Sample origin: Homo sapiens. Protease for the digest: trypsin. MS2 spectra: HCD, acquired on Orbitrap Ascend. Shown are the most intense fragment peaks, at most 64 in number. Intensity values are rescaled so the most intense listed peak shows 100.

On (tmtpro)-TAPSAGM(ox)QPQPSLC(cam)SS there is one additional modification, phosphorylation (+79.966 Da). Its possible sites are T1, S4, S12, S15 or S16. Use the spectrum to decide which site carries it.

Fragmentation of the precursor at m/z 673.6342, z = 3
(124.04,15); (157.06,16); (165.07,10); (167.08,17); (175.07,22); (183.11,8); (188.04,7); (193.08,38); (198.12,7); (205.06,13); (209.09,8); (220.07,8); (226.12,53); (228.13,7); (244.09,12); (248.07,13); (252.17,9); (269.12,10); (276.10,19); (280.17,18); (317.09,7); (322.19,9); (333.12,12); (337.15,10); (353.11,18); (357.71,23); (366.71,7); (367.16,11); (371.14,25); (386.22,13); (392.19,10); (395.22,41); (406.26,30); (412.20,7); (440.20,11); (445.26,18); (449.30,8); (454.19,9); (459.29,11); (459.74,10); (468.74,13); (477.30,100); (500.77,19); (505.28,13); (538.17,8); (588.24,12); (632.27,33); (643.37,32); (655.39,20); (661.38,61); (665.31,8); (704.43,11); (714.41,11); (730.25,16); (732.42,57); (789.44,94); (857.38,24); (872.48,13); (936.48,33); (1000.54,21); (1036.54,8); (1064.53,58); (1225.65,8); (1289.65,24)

A modification at S12 accounts for y2 at 193.08 and y3 at 353.11, whereas one at S15 does not. When tested against y2 at 193.08 and y3 at 353.11, the placement at S12 holds and the placement at S16 does not. ion(s): b4 at 661.38, b6 at 789.44 and b8 at 1064.53 | fits: S12 | does not fit: S4. S12 is the site: (tmtpro)-TAPSAGM(ox)QPQPS(ph)LC(cam)SS.

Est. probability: 99%
Peak assignments:
m/z 175.07: y2-H2O
m/z 193.08: y2
m/z 198.12: int QP-CO
m/z 205.06: int GM(ox)
m/z 220.07: int C(cam)S-CO
m/z 226.12: int QP
m/z 248.07: int C(cam)S
m/z 276.10: int M(ox)Q
m/z 333.12: int GM(ox)Q
m/z 353.11: y3
m/z 406.26: b1
m/z 449.30: a2
m/z 459.29: b2-H2O
m/z 477.30: b2
m/z 538.17: int PS(ph)LC(cam)
m/z 588.24: int PSAGM(ox)Q
m/z 632.27: y6-H3PO4
m/z 643.37: b4-H2O
m/z 661.38: b4
m/z 704.43: a5
m/z 714.41: b5-H2O
m/z 730.25: y6
m/z 732.42: b5
m/z 789.44: b6
m/z 857.38: y8-H3PO4
m/z 872.48: b7-CH4SO
m/z 936.48: b7
m/z 1000.54: b8-CH4SO
m/z 1036.54: a8
m/z 1064.53: b8
m/z 1225.65: b10-CH4SO
m/z 1289.65: b10